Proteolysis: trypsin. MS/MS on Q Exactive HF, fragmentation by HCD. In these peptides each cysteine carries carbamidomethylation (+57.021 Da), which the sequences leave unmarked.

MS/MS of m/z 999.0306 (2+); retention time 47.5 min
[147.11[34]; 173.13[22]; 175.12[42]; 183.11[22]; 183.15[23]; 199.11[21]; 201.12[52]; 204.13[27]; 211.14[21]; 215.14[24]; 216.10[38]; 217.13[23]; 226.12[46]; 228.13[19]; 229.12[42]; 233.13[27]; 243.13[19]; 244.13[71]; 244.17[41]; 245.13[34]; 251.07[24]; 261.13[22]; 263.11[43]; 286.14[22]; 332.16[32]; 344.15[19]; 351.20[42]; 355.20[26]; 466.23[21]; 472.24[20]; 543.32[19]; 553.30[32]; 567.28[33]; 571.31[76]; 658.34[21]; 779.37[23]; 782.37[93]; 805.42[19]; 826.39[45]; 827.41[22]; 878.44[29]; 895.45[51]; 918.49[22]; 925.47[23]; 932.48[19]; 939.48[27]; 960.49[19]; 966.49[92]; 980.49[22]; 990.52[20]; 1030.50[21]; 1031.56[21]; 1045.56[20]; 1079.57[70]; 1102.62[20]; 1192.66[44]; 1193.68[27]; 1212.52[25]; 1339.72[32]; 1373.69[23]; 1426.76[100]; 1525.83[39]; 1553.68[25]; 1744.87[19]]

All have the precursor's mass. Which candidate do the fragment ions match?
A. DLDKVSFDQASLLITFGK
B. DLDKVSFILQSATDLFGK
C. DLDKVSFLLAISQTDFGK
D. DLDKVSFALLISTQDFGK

DLDKVSFLLAISQTDFGK, choice C. Matches (b and y ions) = 13 for A, 17 for B, 21 for C and 17 for D.

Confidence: near certain
What each peak is: y13 (1426.76); y7 (782.37); y9 (966.49); b5 (571.31); int DK (244.13); y10 (1079.57); a2 (201.12); y8 (895.45); y11 (1192.66); b2 (229.12); y3 (351.20); y14 (1525.83); int SQ (216.10); y1 (147.11); y5 (567.28); b5-H2O (553.30); y12 (1339.72); y2 (204.13); b8 (918.49); b6 (658.34); y4 (466.23); precursor-NH3++ (990.52); b4 (472.24); b10 (1102.62); b3 (344.15); b7 (805.42)